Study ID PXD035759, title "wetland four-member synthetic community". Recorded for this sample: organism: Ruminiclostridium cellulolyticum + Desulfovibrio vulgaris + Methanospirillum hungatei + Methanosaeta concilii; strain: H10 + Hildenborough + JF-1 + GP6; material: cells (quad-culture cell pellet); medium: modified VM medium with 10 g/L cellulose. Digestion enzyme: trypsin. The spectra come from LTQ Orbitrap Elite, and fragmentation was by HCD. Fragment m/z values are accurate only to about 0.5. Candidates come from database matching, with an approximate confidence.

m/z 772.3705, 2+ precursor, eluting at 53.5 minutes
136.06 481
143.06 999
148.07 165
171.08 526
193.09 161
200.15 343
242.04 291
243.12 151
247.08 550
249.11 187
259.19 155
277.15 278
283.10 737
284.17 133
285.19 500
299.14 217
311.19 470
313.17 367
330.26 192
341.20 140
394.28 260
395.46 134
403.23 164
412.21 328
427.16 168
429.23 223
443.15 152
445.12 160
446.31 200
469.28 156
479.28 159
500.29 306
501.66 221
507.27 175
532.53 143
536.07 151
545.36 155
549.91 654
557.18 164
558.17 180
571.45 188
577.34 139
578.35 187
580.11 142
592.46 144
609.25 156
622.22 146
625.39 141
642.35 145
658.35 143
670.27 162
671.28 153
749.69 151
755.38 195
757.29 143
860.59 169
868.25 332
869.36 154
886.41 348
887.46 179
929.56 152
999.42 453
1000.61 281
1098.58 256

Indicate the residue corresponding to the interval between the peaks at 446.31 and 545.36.
A gap of 99.05 fits valine (V), residue mass 99.07.

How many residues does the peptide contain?
Residues: 14.

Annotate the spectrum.
y2 +ID 247.08, y5 +AAG 446.31, y6 +V 545.36, y7 +I 658.35, b2 +YF 311.19, b4 +MD 557.18, b5 +L 670.27, b6 +S 757.29, b7 +E 886.41, b8 +I 999.42, b9 +V 1098.58, a2 283.10, a5 642.35, b7 isotope 887.46, b8 isotope 1000.61

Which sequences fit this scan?
YFMDLSEIVAAGID
Certainty: firm
Lower-ranked matches: none found

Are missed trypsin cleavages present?
No site was missed.